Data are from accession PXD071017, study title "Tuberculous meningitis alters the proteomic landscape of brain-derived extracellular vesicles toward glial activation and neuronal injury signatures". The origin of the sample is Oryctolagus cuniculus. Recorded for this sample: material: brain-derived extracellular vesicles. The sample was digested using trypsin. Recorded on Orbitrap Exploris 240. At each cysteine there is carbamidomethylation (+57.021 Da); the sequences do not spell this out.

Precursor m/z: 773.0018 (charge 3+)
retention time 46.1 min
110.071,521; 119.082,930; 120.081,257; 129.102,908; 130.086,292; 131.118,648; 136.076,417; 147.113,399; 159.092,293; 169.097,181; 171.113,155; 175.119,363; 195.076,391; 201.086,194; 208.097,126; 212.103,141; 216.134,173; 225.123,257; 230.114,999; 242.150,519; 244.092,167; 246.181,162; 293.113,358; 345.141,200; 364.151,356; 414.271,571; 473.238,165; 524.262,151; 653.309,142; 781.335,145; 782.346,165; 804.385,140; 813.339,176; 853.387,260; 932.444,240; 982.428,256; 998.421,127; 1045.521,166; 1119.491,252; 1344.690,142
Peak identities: y1 = 175.119 | y3 = 524.262 | y4 = 653.309 | y5 = 782.346 | y6 = 853.387 | y7 = 982.428 | y8 = 1119.491 | y13²⁺ = 813.339 | b2 = 230.114 | y13-CH4SO²⁺ = 781.335 | b2-H2O = 212.103 | int. AVA = 242.150 | int. YEA = 364.151 | Imm-H = 110.071 | Imm-Y = 136.076 | Imm-W = 159.092
Ranked matches:
1. TQYEAVASSNM(ox)HEAEEWYR | 99%
Modifications: oxidation on M11
Monoisotopic mass: 2315.9753 Da
Matched intensity: 41%
Bond coverage: 9 of 18
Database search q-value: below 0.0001
From protein: Glial fibrillary acidic protein (GFAP, A0A5F9CMJ0)
Position in protein: 233-251
Species: Oryctolagus cuniculus
Measured neutral mass: 2315.984 Da
Order not fixed by the main ion series: T1-Q2, Y3-V6, A7-M11, W17-Y18